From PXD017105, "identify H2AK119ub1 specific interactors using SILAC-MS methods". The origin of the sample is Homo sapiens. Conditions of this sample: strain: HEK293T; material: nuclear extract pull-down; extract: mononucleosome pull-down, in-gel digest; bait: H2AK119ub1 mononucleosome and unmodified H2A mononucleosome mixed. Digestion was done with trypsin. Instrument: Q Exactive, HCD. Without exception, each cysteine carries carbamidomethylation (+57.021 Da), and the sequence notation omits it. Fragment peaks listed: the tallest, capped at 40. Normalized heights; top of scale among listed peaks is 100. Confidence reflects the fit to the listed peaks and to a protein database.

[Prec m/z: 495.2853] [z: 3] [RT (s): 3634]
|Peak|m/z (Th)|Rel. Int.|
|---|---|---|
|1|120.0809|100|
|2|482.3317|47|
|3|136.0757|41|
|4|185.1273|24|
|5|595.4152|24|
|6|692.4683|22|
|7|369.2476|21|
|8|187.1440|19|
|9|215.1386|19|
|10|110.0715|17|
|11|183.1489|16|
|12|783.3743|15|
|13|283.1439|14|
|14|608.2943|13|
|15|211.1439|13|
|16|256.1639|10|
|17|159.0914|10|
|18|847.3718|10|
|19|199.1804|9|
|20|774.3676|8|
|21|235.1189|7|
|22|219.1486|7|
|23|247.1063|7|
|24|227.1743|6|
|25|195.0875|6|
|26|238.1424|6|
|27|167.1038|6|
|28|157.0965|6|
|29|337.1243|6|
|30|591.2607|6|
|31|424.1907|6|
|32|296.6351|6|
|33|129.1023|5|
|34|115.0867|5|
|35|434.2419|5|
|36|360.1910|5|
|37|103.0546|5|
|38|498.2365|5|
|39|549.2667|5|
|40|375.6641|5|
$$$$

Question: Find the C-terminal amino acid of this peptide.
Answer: It is arginine (R).

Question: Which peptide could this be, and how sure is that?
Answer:
1. WNHGLPSPLLLAR(+10), 99%

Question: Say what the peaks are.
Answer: 482.3317 (y4) | 185.1273 (y1) | 595.4152 (y5) | 692.4683 (y6) | 369.2476 (y3) | 110.0715 (imm. H) | 608.2943 (b5) | 256.1639 (y2) | 159.0914 (imm. W) | 774.3676 (b7-H2O) | 591.2607 (b5-NH3)

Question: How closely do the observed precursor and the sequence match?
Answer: The error is +0.4 ppm relative to the theoretical m/z of 495.2851.

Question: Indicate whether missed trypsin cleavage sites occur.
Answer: Zero missed sites.

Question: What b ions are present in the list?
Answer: b5.

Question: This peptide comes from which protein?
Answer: TATA box-binding protein-associated factor RNA polymerase I subunit C (TAF1C, Q15572), residues 480 to 492.